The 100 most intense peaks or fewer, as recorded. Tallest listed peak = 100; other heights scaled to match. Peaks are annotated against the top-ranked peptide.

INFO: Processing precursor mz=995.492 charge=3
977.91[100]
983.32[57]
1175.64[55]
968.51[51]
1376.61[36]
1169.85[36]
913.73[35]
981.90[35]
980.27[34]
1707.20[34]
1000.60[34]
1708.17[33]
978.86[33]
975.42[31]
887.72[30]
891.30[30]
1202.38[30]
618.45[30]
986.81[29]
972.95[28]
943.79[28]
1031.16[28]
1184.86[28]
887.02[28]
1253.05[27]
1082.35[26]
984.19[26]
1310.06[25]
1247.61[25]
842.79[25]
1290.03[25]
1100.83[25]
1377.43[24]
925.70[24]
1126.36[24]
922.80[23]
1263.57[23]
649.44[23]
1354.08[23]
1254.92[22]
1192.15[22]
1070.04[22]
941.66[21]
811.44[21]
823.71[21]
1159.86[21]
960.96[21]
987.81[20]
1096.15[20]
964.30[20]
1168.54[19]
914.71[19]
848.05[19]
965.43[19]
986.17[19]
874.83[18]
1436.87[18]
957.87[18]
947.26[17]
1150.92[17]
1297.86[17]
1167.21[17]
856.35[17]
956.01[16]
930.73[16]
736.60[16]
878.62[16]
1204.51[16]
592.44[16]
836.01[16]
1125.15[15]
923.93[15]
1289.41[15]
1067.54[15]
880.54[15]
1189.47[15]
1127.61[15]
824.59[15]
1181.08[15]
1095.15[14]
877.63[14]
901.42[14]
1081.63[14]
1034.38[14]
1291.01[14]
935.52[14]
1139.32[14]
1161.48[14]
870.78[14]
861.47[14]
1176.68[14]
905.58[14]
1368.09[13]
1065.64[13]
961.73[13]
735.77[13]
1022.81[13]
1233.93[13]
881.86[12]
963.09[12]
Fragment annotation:
592.44: y6
649.44: y7
913.73: y18^2
887.02: b18^2
943.79: b19^2
1125.15: b22^2
1168.54: b23^2
1247.61: b25^2
1376.61: b28^2
1081.63: b21^2 or y11-H2O
Candidate peptides:
1. DGSSISAPIESNLDDTVALLYSSGTTGVSK, 0.90
PTMs: none
Chemical formula: C126H206N32O51
Calculated monoisotopic mass: 2983.4510 Da
Backbone bonds with an ion: 8 of 29
From protein: 4-coumarate--CoA ligase (SELMODRAFT_181279, D8SND9)
Residues: 180-209
Species: Selaginella moellendorffii
Residues whose order the peaks leave open: D1-N12, L13-A18, L20-S22, T26-V28, S29-K30

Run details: Origin (species): Selaginella moellendorffii. The digest was prepared with trypsin. The instrument in this experiment was Orbitrap Fusion Lumos. Low-resolution MS/MS; allow 0.5 m/z on fragment masses.